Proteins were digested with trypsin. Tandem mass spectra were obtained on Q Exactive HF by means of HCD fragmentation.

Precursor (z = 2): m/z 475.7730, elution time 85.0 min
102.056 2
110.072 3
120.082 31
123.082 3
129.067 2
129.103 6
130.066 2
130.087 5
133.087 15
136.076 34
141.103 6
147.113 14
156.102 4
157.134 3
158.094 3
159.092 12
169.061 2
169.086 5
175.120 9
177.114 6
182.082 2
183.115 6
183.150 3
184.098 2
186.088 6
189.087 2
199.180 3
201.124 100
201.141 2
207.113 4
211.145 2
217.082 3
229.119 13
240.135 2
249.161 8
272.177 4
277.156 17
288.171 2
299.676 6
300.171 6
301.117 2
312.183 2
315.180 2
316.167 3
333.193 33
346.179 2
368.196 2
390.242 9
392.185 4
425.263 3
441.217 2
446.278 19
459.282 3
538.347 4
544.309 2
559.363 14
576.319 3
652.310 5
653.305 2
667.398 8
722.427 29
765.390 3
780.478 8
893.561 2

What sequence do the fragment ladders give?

The neutral mass of the precursor (m/z 475.7730, 2+) is 949.531 Da.

The y-ion series, read from the C-terminus, with a start of 19.018 (water plus a proton):
y1 147.113: +128.095 = K
y2 333.193: +186.080 = W
y3 446.278: +113.085 = L/I
y4 559.363: +113.085 = L/I
y5 722.427: +163.064 = Y
Gap from the last y ion to MH+: 228.11 = a gap, perhaps D + L/I, or E + V, or M + P

Here is the b series, read from the N-terminus and starting from a proton (1.007):
b2 229.119: +228.112 = a gap, perhaps D + L/I, or E + V, or M + P
b3 392.185: +163.066 = Y

Putting the steps together: [gap 228.112]YLLWK. This is not a full sequence. Each L may be isoleucine.

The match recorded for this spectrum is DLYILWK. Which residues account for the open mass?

The gap of 228.112 is DL, calculated 228.111.
Peptide mass: 949.527 Da (calculated).

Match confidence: 0.99
Fragment annotation:
- 129.103: y1-18
- 130.087: y1-17
- 136.076: immonium Y
- 147.113: y1
- 159.092: immonium W
- 201.124: a2
- 229.119: b2
- 249.161: int LY-28
- 272.177: int LW-28
- 277.156: int LY
- 300.171: int LW
- 316.167: y2-17
- 333.193: y2
- 390.242: int LYI
- 392.185: b3
- 446.278: y3
- 559.363: y4
- 576.319: int YILW
- 722.427: y5
Further peaks fit a co-eluting peptide: FSEGNILELLHR (3+), giving y1 175.120, y3 425.263, y4 538.347, y6 780.478, y7 893.561